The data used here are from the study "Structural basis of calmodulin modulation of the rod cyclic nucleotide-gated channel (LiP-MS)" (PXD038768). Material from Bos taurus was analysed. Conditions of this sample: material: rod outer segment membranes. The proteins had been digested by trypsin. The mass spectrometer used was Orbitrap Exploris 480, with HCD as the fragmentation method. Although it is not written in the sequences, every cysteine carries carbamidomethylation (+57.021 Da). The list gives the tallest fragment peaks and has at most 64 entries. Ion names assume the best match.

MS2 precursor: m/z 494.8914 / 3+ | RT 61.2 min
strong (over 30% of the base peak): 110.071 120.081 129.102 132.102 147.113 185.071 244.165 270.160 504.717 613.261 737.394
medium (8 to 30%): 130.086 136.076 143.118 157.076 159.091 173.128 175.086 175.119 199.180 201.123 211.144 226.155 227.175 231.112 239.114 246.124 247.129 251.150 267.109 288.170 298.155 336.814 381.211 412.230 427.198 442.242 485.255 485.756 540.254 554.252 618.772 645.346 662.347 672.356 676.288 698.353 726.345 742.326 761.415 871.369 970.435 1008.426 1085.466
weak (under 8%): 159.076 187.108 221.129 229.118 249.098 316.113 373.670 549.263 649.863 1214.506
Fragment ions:
* 110.071 = immonium H
* 120.081 = immonium F
* 132.102 = y1
* 229.118 = y2-H2O
* 239.114 = a2
* 247.129 = y2
* 249.098 = b2-H2O
* 267.109 = b2
* 373.670 = b6++
* 504.717 = b8++
* 554.252 = b9++
* 618.772 = b10++
* 676.288 = b11++
* 1008.426 = b8
Peptide: HEAHRDFDVEDL, 0.99
Chemical formula: C63H91N19O23; Precursor mass error: -0.8 ppm; Cleavages seen: 6 of 11; From protein: Regulator of G-protein signaling 9-binding protein (RGS9BP, Q8MJG0); Termini: one end was not made by the enzyme